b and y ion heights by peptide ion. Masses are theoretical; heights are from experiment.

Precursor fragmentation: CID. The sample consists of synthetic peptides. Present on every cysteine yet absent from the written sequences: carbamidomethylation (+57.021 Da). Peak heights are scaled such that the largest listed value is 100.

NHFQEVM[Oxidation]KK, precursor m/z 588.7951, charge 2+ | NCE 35
[
252.109[62] b2
275.208[7] y2
328.643[3] b5(2+)
399.178[28] b3
422.243[14] y3
463.244[7] y7(2+)
515.742[3] b8(2+)
521.312[28] y4
527.236[14] b4
531.774[48] y8(2+)
650.354[17] y5
656.279[34] b5
755.347[21] b6
778.413[45] y6
902.383[28] b7
925.481[100] y7
1030.477[31] b8
]

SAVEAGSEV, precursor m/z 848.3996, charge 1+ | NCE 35
[
387.187[2] b4
458.225[14] b5
462.219[23] y5
515.246[12] b6
591.262[21] y6
602.278[25] b7
690.330[10] y7
731.321[100] b8
]

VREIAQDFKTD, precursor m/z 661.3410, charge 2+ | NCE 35
[
235.092[1] y2
363.187[9] y3
377.174[3] y6(2+)
385.219[2] b3
480.251[3] b8(2+)
498.303[12] b4
510.256[38] y4
544.298[13] b9(2+)
569.341[10] b5
594.822[83] b10(2+)
611.807[5] y10(2+)
625.283[8] y5
697.399[14] b6
753.341[1] y6
812.426[100] b7
824.378[2] y7
959.495[73] b8
1087.589[29] b9
]

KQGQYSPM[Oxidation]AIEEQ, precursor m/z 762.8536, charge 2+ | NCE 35
[
257.161[1] b2
276.119[5] y2
314.182[2] b3
405.162[15] y3
442.241[5] b4
468.716[1] b8(2+)
504.234[2] b9(2+)
518.246[11] y4
560.776[7] b10(2+)
589.283[10] y5
605.304[33] b5
625.298[7] b11(2+)
689.819[65] b12(2+)
692.336[52] b6
736.318[6] y6
789.389[2] b7
833.371[46] y7
920.403[28] y8
936.424[16] b8
1007.461[21] b9
1083.466[7] y9
1120.546[100] b10
1211.525[1] y10
1249.588[41] b11
1268.546[4] y11
1378.631[22] b12
]

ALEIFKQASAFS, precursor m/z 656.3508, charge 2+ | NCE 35
[
253.118[25] y2
314.171[9] b3
324.155[4] y3
411.187[15] y4
415.742[3] b7(2+)
427.255[10] b4
443.227[3] y8(2+)
482.225[4] y5
494.777[6] b9(2+)
499.769[1] y9(2+)
530.295[46] b10(2+)
564.290[6] y10(2+)
574.324[21] b5
603.830[100] b11(2+)
610.283[10] y6
620.832[7] y11(2+)
702.419[4] b6
738.378[18] y7
830.477[9] b7
885.446[27] y8
901.514[49] b8
988.546[21] b9
998.531[10] y9
1059.583[93] b10
1127.573[3] y10
]

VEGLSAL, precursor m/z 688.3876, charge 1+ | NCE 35
[
229.118[4] b2
286.140[19] b3
290.171[4] y3
399.224[25] b4
403.255[3] y4
460.277[18] y5
486.256[16] b5
557.293[100] b6
589.319[4] y6
]

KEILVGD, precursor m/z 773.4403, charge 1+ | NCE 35
[
258.145[10] b2
290.135[2] y3
371.229[12] b3
403.219[1] y4
484.313[25] b4
516.303[5] y5
583.381[100] b5
640.403[17] b6
645.345[2] y6
]

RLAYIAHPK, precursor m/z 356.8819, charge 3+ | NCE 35
[
135.600[22] b2(2+)
191.116[2] y3(2+)
226.634[12] y4(2+)
244.166[24] y2
252.650[1] b4(2+)
270.192[2] b2
283.176[23] y5(2+)
309.192[3] b5(2+)
341.230[40] b3
344.711[6] b6(2+)
364.708[3] y6(2+)
381.224[14] y3
413.240[21] b7(2+)
452.262[100] y4
456.769[1] y8(2+)
461.767[2] b8(2+)
504.293[99] b4
565.346[21] y5
617.377[11] b5
688.414[7] b6
]

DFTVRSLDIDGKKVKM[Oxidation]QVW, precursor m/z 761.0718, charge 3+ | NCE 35
[
304.166[4] y2
467.735[7] b8(2+)
531.810[4] y8(2+)
560.321[33] y9(2+)
617.834[4] y10(2+)
674.349[30] b12(2+)
707.354[11] y5
731.890[4] y12(2+)
738.396[19] b13(2+)
787.930[22] b14(2+)
806.423[11] y6
819.436[11] b7
851.978[11] b15(2+)
925.496[7] b16(2+)
934.463[100] b8
989.525[15] b17(2+)
1039.059[22] b18(2+)
1047.547[15] b9
1162.574[56] b10
1219.595[7] b11
1347.690[4] b12
]

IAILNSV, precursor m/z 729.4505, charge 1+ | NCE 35
[
298.213[52] b3
319.161[13] y3
411.297[56] b4
432.245[43] y4
525.340[91] b5
545.329[63] y5
612.372[100] b6
616.366[4] y6
]